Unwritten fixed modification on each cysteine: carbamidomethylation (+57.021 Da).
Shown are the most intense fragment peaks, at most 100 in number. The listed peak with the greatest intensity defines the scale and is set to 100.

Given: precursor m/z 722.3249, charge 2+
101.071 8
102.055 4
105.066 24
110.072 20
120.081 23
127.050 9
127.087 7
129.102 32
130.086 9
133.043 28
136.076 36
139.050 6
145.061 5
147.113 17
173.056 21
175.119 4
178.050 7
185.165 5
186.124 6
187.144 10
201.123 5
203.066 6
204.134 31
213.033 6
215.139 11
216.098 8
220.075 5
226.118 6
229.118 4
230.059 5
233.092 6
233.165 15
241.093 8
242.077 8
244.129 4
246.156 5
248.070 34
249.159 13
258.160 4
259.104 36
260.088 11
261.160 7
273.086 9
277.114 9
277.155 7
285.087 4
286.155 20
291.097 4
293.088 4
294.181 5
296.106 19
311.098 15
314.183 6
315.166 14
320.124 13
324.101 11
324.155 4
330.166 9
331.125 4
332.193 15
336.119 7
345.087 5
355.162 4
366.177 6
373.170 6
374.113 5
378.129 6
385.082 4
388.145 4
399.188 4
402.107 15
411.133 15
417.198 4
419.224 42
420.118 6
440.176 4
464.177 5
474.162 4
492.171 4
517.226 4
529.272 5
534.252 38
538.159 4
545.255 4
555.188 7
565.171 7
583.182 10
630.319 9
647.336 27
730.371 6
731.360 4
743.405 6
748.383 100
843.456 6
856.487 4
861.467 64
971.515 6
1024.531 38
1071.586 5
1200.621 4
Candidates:
* GDSCYITLDSQGK (confidence 0.99)
PTMs: only the fixed ones
Chemical formula: C59H94N16O24S
Calculated monoisotopic mass: 1442.6348 Da
Intensity explained: 66%
Bond coverage: 11 of 12
Protein match: Uncharacterized protein family UPF0029, Impact, N-terminal protein (Cthe_2078, A3DH56)
Taxon: Acetivibrio thermocellus
Observed mass: 1442.635 Da
Residues whose order the peaks leave open: G1-D2
Fragment ions:
- 101.071: imm Q
- 129.102: y1-H2O
- 130.086: y1-NH3
- 133.043: imm C(cam)
- 136.076: imm Y
- 145.061: a2
- 147.113: y1
- 173.056: b2
- 186.124: y2-H2O
- 187.144: internal-IT-CO
- 201.123: internal-LD-CO
- 203.066: internal-DS
- 204.134: y2
- 215.139: internal-IT
- 216.098: internal-SQ
- 220.075: internal-SC-CO
- 229.118: internal-LD
- 230.059: internal-SC-H2O
- 242.077: b3-H2O
- 248.070: internal-SC
- 249.159: internal-YI-CO
- 260.088: b3
- 277.155: internal-YI
- 296.106: internal-CY-CO
- 314.183: y3-H2O
- 315.166: y3-NH3
- 324.101: internal-CY
- 330.166: internal-TLD
- 331.125: internal-DSQ
- 332.193: y3
- 388.145: internal-DSQG
- 402.107: b4-H2O
- 411.133: internal-SCY
- 417.198: internal-TLDS
- 419.224: y4
- 420.118: b4
- 517.226: y5-NH3
- 534.252: y5
- 555.188: a5
- 565.171: b5-H2O
- 583.182: b5
- 647.336: y6
- 730.371: y7-H2O
- 731.360: y7-NH3
- 748.383: y7
- 843.456: y8-H2O
- 861.467: y8
- 1024.531: y9

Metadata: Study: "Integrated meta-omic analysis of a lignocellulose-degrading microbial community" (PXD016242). Sample conditions: organism: SEM1b microbial consortium (Ruminiclostridium thermocellum, Coprothermobacter proteolyticus, Methanothermobacter thermautotrophicus and others); material: cells from culture; medium: spruce cellulose medium; time: 13 h. The protease used was trypsin. These are HCD spectra acquired on Q Exactive.